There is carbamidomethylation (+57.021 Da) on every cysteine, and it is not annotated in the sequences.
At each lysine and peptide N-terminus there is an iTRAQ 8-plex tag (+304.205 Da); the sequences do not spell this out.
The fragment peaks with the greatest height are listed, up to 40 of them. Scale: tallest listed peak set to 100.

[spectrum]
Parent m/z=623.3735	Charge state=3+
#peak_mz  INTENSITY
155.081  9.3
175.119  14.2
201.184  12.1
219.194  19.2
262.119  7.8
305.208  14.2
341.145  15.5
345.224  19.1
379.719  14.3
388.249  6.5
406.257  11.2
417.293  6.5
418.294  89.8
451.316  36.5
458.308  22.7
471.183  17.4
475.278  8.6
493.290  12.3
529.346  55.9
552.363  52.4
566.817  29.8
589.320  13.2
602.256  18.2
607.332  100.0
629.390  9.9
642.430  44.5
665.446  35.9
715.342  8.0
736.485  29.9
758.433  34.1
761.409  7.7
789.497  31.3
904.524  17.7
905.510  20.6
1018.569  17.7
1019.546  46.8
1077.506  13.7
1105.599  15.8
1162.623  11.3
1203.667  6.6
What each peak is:
| m/z | ion |
|---|---|
| 451.32 | y_1+ |
| 552.36 | y_2+ |
| 665.45 | y_3+ |
| 736.49 | y_4+ |
| 418.29 | b_1+ |
| 629.39 | b_3+ |
| 758.43 | b_4+ |
| 905.51 | b_5+ |
| 1019.55 | b_6+ |
| 1203.67 | b_8+ |
| 341.15 | PNE internal |
| 602.26 | PNEFN internal |
| 715.34 | PNEFNL internal |
Assignment: LPNEFNLALTK
How sure: high, 99%
Modifications: only the fixed ones; Theoretical neutral mass: 1867.1029 Da; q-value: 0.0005; Protein match: Isochorismatase-like domain-containing protein (PTTT1_LOCUS13558, A0A8J9T9B2); Protein positions: 201-211; Observed mass: 1867.099 Da; Order not shown by the fragments: P2-N3

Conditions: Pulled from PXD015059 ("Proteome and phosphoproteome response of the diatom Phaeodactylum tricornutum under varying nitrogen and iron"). Species of origin: Phaeodactylum tricornutum. Sample conditions: material: cells. Digest: trypsin. Instrument | LTQ Orbitrap Velos.